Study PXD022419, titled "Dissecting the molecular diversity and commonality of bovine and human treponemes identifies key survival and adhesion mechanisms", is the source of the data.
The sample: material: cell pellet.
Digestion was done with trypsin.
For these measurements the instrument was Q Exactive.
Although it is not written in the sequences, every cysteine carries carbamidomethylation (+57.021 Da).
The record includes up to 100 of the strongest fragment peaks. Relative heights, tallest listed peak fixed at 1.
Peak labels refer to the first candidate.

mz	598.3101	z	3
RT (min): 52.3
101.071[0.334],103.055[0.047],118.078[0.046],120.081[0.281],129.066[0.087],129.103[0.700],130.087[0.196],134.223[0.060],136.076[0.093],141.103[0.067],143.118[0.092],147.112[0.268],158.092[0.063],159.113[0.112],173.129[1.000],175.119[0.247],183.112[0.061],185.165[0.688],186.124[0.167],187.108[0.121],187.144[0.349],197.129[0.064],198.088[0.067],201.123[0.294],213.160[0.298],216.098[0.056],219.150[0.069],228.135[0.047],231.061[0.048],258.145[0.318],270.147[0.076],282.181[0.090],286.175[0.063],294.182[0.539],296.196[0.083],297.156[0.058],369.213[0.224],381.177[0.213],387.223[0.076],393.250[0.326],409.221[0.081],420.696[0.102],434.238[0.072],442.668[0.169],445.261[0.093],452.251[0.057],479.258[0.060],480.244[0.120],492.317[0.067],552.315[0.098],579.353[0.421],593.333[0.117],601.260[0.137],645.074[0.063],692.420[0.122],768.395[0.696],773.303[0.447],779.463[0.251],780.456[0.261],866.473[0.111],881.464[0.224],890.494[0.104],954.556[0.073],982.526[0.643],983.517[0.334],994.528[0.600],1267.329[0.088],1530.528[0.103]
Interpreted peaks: 129.103 y1-H2O, 294.182 y2, 773.303 b8, 579.353 y5, 101.071 imm(Q), 393.250 y3, 120.081 b3-H2O++, 147.112 y1, 779.463 y7, 130.087 y1-NH3, 186.124 b2, 601.260 b6, 890.494 y8-NH3, 445.261 y8-H2O++, 387.223 SISV internal, 492.317 y4, 197.129 y3++, 286.175 SVV internal
Shortlist:
#1 GKANDDDGIQSISVVFK (prob. 0.99)
Calculated mass: 1791.9003 Da
Explained intensity: 33%
Bonds covered: 9 of 16
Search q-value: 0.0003
From protein: Ig-like domain-containing protein (HMPREF9195_01375, A0AA87TGB8)